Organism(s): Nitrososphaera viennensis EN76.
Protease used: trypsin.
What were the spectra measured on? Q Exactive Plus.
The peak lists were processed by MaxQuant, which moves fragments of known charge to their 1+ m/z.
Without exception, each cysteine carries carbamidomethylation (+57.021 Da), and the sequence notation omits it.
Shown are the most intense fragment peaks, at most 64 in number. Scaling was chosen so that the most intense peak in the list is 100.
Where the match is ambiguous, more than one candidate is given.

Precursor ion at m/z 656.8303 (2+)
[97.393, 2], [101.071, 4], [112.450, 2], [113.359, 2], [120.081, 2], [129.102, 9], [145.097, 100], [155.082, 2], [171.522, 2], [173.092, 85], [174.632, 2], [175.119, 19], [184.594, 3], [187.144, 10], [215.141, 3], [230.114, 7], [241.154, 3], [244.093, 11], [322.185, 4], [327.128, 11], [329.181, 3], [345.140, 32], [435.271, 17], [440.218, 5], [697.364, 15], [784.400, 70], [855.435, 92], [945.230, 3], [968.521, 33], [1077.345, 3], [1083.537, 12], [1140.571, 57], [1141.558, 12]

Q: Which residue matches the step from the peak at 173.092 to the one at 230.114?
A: Spacing 57.022 -> glycine (G), residue mass 57.021.

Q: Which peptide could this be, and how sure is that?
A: {"TAGDLASFDLFR": "almost certain"}

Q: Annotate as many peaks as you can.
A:
120.081  F immonium
145.097  a2
155.082  b2-H2O
173.092  b2
175.119  y1
230.114  b3
244.093  internal AGD
322.185  y2
327.128  b4-H2O
345.140  b4
435.271  y3
440.218  b5-H2O
697.364  y5
784.400  y6
855.435  y7
968.521  y8
1083.537  y9
1140.571  y10

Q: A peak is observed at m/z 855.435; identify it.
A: m/z 855.435: y7, the last 7 residues (ASFDLFR), charge 1+.

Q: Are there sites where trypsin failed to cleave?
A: No site was missed.

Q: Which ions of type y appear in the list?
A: y1, y2, y3, y5, y6, y7, y8, y9 and y10.

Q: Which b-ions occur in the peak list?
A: b2, b3 and b4.